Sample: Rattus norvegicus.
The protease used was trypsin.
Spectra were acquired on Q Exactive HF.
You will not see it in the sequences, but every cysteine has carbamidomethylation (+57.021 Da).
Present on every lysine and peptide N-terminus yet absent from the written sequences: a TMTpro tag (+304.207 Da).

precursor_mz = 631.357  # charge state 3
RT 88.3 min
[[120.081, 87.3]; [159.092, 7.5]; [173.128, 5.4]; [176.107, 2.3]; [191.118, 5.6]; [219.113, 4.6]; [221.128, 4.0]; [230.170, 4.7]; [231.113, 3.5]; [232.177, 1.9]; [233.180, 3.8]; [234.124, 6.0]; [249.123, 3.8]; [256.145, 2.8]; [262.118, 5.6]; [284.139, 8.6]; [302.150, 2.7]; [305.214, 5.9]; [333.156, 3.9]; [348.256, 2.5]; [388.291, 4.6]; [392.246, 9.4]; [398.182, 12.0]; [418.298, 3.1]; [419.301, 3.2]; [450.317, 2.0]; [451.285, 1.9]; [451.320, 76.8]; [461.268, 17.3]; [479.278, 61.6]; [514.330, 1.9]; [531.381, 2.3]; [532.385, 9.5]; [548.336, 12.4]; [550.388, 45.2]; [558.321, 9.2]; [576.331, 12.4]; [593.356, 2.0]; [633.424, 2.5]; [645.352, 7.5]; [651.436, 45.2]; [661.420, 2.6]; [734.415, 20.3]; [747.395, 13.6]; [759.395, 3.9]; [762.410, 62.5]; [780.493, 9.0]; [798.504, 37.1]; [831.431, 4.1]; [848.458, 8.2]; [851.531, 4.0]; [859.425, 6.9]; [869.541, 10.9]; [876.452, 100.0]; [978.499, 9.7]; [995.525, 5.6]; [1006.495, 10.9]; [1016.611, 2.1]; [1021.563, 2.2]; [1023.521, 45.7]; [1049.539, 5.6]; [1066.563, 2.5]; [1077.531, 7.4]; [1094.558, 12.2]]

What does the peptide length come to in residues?
11 residues.

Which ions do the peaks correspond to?
451.320 → y1
550.388 → y2
651.436 → y3
798.504 → y4
869.541 → y5
1016.611 → y6
392.246 → b1
479.278 → b2
576.331 → b3
762.410 → b4
876.452 → b5
1023.521 → b6
1094.558 → b7
633.424 → y3-H2O
780.493 → y4-H2O
851.531 → y5-H2O
461.268 → b2-H2O
558.321 → b3-H2O
859.425 → b5-NH3
1006.495 → b6-NH3
1077.531 → b7-NH3
451.285 → a2
548.336 → a3
734.415 → a4
848.458 → a5
995.525 → a6
1066.563 → a7
191.118 → int(FA-CO)
219.113 → int(FA)
221.128 → int(FT-CO)
231.113 → int(FT-H2O)
234.124 → int(NF-CO)
249.123 → int(FT)
256.145 → int(PW-CO)
262.118 → int(NF)
284.139 → int(PW)
333.156 → int(NFA)
398.182 → int(PWN)
120.081 → imm. F
159.092 → imm. W
305.214 → tag ion

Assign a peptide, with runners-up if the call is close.
SSPWNFAFTVK
Match probability: 99%